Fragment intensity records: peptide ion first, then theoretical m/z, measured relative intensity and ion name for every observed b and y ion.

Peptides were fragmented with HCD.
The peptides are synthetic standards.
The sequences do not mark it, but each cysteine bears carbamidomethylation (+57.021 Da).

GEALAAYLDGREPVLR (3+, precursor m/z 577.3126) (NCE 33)
175.119 7 y1
187.071 33 b2
242.666 1 y4^2
258.108 31 b3
288.203 1 y2
371.193 3 b4
385.238 1 y6^2
413.748 25 y7^2
442.230 1 b5
471.262 3 y8^2
484.324 6 y4
513.267 1 b6
527.804 5 y9^2
609.336 19 y10^2
613.367 1 y5
644.854 50 y11^2
676.330 1 b7
680.373 100 y12^2
736.915 30 y13^2
772.433 40 y14^2
826.489 1 y7
941.516 1 y8

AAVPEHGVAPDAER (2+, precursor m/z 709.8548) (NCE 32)
143.081 7 b2
175.119 7 y1
242.150 4 b3
339.203 1 b4
375.199 16 y3
476.236 52 y9^2
490.226 1 y4
540.757 4 y10^2
587.278 14 y5
589.283 100 y11^2
605.304 3 b6
638.818 11 y12^2
658.315 21 y6
662.326 3 b7
674.336 2 y13^2
757.384 10 y7
761.394 2 b8
814.405 37 y8
832.431 3 b9
951.464 15 y9
1044.511 3 b11
1080.507 6 y10
1177.560 35 y11
1244.591 1 b13

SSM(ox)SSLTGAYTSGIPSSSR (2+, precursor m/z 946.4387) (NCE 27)
175.119 2 y1
262.151 4 y2
322.107 4 b3
349.183 2 y3
409.139 4 b4
446.230 21 y9^2
496.171 4 b5
533.268 100 y5
609.255 3 b6
703.373 15 y7
710.303 6 b7
790.405 16 y8
838.361 4 b9
891.453 22 y9
1054.516 28 y10
1102.472 2 b11
1125.553 10 y11
1182.575 34 y12
1283.623 39 y13
1359.610 8 b14
1396.707 10 y14
1483.739 7 y15

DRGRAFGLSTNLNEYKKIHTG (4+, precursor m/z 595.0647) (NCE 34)
177.087 18 y2
243.133 8 b4^2
314.146 13 y3
423.745 7 y7^2
427.230 6 y4
437.238 4 b8^2
480.754 12 b9^2
485.258 3 b4
488.267 4 y8^2
502.263 5 y13^3
531.278 23 b10^2
545.288 6 y9^2
555.325 10 y5
588.299 100 b11^2
644.841 26 b12^2
683.420 10 y6
701.863 24 b13^2
734.391 12 b19^3
752.891 11 y13^2
766.384 22 b14^2
846.483 5 y7
911.963 4 b16^2
975.526 5 y8

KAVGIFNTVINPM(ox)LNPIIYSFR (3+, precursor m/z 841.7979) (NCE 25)
175.119 3 y1
200.139 3 b2
299.208 4 b3
409.219 8 y3
416.240 6 b8^2
448.255 13 y7^2
465.774 4 b9^2
469.313 7 b5
505.277 4 y8^2
522.316 5 b10^2
572.283 18 y4
579.338 5 b11^2
616.382 3 b6
627.864 9 b12^2
683.863 100 y11^2
685.367 18 y5
701.382 10 b13^2
730.425 3 b7
740.884 10 y12^2
757.924 5 b14^2
798.451 7 y6
814.945 7 b15^2
831.472 13 b8
895.504 67 y7
897.485 6 y15^2
930.541 24 b9
1009.547 31 y8
1043.625 20 b10
1122.631 15 y9
1157.668 53 b11
1366.719 19 y11
1480.762 4 y12

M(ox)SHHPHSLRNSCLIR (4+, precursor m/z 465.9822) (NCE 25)
175.119 7 y1
235.075 3 b2
288.203 2 y2
372.134 5 b3
372.156 4 b6^2
401.287 3 y3
419.228 9 y10^3
451.579 100 y11^3
487.547 3 b12^3
497.265 30 y12^3
509.193 24 b4
516.293 6 y8^2
525.242 3 b13^3
542.951 30 y13^3
559.809 55 y9^2
561.318 2 y4
571.962 23 y14^3
628.338 18 y10^2
676.864 27 y11^2
730.817 2 b12^2
745.394 6 y12^2
762.393 2 y6

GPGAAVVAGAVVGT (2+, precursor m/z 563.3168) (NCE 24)
120.066 69 y1
177.087 51 y2
276.155 24 y3
283.140 27 b4
354.177 28 b5
453.246 45 b6
552.314 34 b7
574.320 8 y7
623.351 19 b8
751.410 43 b10
850.478 100 b11
949.547 53 b12
1006.568 10 b13

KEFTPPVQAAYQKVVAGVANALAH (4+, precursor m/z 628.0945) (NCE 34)
156.077 100 y1
227.114 20 y2
258.145 4 b2
302.160 4 b5^2
340.198 7 y3
350.687 5 b6^2
400.221 2 b7^2
405.213 2 b3
411.235 5 y4
506.261 16 b4
525.278 7 y5
575.341 2 y12^2
596.315 10 y6
603.314 15 b5
662.367 2 b19^3
695.383 2 y7
752.405 5 y8
799.435 9 b7
823.442 5 y9
922.510 5 y10
927.493 2 b8
998.531 4 b9
1021.579 2 y11

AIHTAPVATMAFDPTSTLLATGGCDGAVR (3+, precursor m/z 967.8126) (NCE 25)
175.119 21 y1
274.187 4 y2
322.187 4 b3
402.246 15 y4
423.235 6 b4
431.743 4 b9^2
494.272 13 b5
517.273 9 y5
532.781 5 b11^2
677.304 11 y6
712.356 4 b14^2
734.325 44 y7
761.430 6 b8
762.879 5 b15^2
788.393 16 y16^2
791.346 100 y8
845.907 3 y17^2
862.478 13 b9
892.394 98 y9
913.461 22 b18^2
963.431 98 y10
970.003 11 b19^2
993.519 4 b10
1005.522 13 b20^2
1056.046 6 b21^2
1064.556 18 b11
1076.515 70 y11
1189.599 16 y12
1211.624 17 b12
1290.625 4 y26^2
1290.647 4 y13
1326.651 27 b13
1575.780 10 y16

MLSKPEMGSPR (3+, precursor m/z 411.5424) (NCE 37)
175.119 10 y1
245.132 1 b2
272.172 7 y2
359.204 3 y3
387.184 12 y7^2
416.225 20 y4
451.232 3 y8^2
547.266 38 y5
676.308 22 y6
773.361 100 y7
901.456 1 y8
988.488 2 y9

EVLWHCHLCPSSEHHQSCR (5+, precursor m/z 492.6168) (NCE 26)
175.119 6 y1
229.118 3 b2
275.458 2 y6^3
275.624 1 y4^2
335.150 6 y2
344.153 26 y5^2
347.482 3 y8^3
408.844 17 y10^3
412.683 39 y6^2
413.189 15 b6^2
422.182 18 y3
462.188 7 y11^3
477.204 11 y7^2
499.882 6 y12^3
520.720 100 y8^2
550.240 26 y4
564.236 26 y9^2
598.912 11 y14^3
612.762 76 y10^2
644.598 33 y15^3
687.299 20 y5
692.778 12 y11^2
706.625 8 y16^3
818.356 2 b13^2
897.865 2 y14^2